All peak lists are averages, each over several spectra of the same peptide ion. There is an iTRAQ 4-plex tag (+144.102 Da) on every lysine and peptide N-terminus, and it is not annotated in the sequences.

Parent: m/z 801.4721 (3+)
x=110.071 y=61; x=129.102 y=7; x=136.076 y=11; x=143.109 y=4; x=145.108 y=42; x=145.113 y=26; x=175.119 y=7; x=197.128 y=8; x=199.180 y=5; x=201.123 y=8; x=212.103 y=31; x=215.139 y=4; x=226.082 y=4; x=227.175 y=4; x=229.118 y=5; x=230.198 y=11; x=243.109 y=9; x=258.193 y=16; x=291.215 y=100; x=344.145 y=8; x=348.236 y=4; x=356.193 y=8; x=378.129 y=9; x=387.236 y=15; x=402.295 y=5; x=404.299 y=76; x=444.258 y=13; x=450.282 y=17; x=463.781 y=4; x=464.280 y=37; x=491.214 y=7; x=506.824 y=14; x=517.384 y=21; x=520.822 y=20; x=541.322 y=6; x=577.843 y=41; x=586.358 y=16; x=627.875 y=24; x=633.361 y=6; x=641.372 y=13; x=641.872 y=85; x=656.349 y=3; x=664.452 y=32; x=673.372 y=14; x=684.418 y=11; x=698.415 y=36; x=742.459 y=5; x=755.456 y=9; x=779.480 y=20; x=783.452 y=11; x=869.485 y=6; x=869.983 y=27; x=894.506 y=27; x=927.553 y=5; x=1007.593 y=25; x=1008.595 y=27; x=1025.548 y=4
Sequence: LEGPNKINQIIDDFILK
How sure: high, 99%
Modifications: only the fixed ones
Calculated mass: 2401.3946 Da
Explained intensity: 74%
Bonds covered: 14 of 16
Order not shown by the fragments: P4-K6
Peak identities:
- 145.108: whole tag
- 199.180: int. II-CO
- 201.123: int. ID-CO
- 212.103: int. PN
- 227.175: int. II
- 229.118: int. ID
- 230.198: a1
- 243.109: int. NQ
- 258.193: b1
- 291.215: y1
- 344.145: int. IDD
- 356.193: int. INQ
- 378.129: int. DDF
- 387.236: b2
- 404.299: y2
- 444.258: b3
- 464.280: b6^2
- 491.214: int. IDDF
- 517.384: y3
- 520.822: b7^2
- 541.322: int. GPNK
- 577.843: b8^2
- 633.361: b9-NH3^2
- 641.872: b9^2
- 664.452: y4
- 673.372: y10-NH3^2
- 698.415: b10^2
- 779.480: y5
- 869.983: b13^2
- 894.506: y6
- 927.553: b6
- 1007.593: y7
- 1008.595: y15^2

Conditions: Species: Plasmodium falciparum. Fragmented using HCD.